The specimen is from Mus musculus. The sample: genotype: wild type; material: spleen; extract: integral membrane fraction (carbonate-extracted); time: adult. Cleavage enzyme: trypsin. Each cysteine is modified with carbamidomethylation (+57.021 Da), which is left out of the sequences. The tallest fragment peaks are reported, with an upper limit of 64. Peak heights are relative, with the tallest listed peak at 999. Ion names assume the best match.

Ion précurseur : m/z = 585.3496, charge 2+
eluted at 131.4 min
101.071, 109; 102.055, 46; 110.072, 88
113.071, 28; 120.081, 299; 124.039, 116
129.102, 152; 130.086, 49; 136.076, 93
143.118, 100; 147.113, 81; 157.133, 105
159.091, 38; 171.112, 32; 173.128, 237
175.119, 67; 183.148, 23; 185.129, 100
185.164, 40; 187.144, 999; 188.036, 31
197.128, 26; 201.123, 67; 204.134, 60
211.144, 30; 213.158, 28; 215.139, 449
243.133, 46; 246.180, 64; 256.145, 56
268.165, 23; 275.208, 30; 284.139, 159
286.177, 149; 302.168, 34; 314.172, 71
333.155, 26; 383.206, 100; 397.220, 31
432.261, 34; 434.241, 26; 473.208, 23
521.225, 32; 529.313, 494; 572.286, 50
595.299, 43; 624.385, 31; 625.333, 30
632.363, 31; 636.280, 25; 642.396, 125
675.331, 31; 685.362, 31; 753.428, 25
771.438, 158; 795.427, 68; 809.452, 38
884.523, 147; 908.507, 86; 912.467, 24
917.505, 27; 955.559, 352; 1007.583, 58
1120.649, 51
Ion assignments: 147.113 (y1 +K) | 246.180 (y2 +V) | 432.261 (y3 +W) | 529.313 (y4 +P) | 642.396 (y5 +L) | 771.438 (y6 +E) | 884.523 (y7 +L) | 955.559 (y8 +A) | 215.139 (b2 +TL) | 286.177 (b3 +A) | 129.102 (y1-H2O) | 130.086 (y1-NH3) | 753.428 (y6-H2O) | 197.128 (b2-H2O) | 268.165 (b3-H2O) | 187.144 (a2) | 157.133 (internal LA-CO) | 183.148 (internal LP-CO) | 185.129 (internal LA) | 211.144 (internal LP) | 243.133 (internal LE) | 256.145 (internal PW-CO) | 284.139 (internal PW) | 314.172 (internal ALE) | 383.206 (internal PWV) | 397.220 (internal LPW) | 102.055 (imm(E)) | 159.091 (imm(W))
Putative peptide: TLALELPWVK (confidence 0.99)
Mods: none | Formula: C57H92N12O14 | Matched intensity: 65% | Backbone bonds with an ion: 8 of 9 | Order not shown by the fragments: T1-L2
Looks chimeric with: GM[+15.9949]GGAFVLVLYDEIKK (3+, m/z 585.98): 275.208 (y2) | 632.363 (y5) | 636.280 (b7) | 795.427 (y6) | 908.507 (y7)